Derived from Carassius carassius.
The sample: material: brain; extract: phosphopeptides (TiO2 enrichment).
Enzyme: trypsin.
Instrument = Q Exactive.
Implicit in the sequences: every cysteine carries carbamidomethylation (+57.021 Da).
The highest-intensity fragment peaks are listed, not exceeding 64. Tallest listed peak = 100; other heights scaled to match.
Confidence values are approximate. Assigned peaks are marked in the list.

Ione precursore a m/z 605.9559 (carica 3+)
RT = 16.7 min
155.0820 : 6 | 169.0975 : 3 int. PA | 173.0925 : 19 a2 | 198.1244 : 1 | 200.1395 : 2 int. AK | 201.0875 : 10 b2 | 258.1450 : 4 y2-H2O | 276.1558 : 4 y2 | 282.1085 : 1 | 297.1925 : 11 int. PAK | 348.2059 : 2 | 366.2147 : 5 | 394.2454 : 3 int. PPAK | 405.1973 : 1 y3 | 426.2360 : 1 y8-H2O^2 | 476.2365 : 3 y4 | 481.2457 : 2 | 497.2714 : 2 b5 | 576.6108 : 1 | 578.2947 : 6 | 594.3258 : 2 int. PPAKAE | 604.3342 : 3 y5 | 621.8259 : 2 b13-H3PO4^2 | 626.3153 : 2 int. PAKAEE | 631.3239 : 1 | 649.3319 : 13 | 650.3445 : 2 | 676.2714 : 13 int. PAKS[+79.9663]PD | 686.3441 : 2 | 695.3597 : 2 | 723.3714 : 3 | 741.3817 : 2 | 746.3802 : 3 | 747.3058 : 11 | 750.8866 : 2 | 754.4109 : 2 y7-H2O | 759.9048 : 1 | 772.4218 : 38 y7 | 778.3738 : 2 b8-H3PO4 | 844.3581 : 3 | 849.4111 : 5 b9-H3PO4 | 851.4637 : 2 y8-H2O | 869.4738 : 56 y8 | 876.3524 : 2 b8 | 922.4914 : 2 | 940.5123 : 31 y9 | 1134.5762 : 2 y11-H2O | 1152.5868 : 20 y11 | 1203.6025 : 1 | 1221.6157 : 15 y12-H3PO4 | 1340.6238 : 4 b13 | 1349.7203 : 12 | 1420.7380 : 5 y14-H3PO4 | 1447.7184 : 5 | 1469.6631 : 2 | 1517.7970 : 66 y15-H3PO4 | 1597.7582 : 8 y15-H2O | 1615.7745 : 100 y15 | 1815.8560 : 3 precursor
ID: AEPAKS[+79.9663]PDAPPAKAEEK
Posterior probability: 99%
Modifications: phosphorylation on S6; Formula: C75H123N20O30P; Calculated mass: 1814.8452 Da; Precursor mass error: +0.4 ppm; Backbone bonds with an ion: 10 of 16; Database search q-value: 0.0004; Order not shown by the fragments: A1-E2, P3-K5, P7-D8, P11-A12, E16-K17